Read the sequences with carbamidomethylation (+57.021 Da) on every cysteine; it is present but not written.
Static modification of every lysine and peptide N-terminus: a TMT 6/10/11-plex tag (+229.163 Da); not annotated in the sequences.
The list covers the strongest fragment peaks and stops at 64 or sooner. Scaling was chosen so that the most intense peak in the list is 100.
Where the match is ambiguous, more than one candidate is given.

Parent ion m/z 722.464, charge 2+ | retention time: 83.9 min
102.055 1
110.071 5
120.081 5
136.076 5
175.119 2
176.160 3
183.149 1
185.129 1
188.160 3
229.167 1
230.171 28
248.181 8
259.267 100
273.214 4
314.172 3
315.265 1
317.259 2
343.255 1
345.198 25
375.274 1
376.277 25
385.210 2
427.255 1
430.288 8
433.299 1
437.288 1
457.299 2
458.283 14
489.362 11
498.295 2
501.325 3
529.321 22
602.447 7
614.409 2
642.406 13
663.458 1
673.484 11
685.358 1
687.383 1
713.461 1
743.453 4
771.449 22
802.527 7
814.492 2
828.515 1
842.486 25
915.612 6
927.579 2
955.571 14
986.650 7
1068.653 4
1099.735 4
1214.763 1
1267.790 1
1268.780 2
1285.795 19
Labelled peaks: {"y1": 376.28, "y2": 489.36, "y3": 602.45, "y4": 673.48, "y5": 802.53, "y6": 915.61, "y7": 986.65, "y8": 1099.74, "b1": 345.20, "b2": 458.28, "b3": 529.32, "b4": 642.41, "b5": 771.45, "b6": 842.49, "b7": 955.57, "b8": 1068.65, "a2": 430.29, "a3": 501.33, "a4": 614.41, "a5": 743.45, "a6": 814.49, "a7": 927.58, "precursor-H2O^2": 713.46, "int IA": 185.13, "int ALE": 314.17, "int ALEA": 385.21, "int IALE": 427.26, "imm. E": 102.06, "whole tag": 230.17}
Best hit: DIALEALIK (prob. 99%)
Elemental formula: C61[13C]8H120N12[15N]2O18
Monoisotopic mass: 1442.9114 Da
Cleavages seen: 8 of 8
Protein match: Probable ribosomal RNA small subunit methyltransferase B (rsmB, P94464)
Precursor neutral mass: 1442.913 Da
Stretches of unproven order: none

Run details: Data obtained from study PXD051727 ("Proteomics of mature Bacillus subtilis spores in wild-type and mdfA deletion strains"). This sample is of Bacillus subtilis PY79 origin. Experimental condition: strain: PY79; material: mature spores; extract: high pH reversed-phase peptide fraction; fraction: 4. The protein sample was treated with trypsin for digestion. MS instrument: Orbitrap Fusion.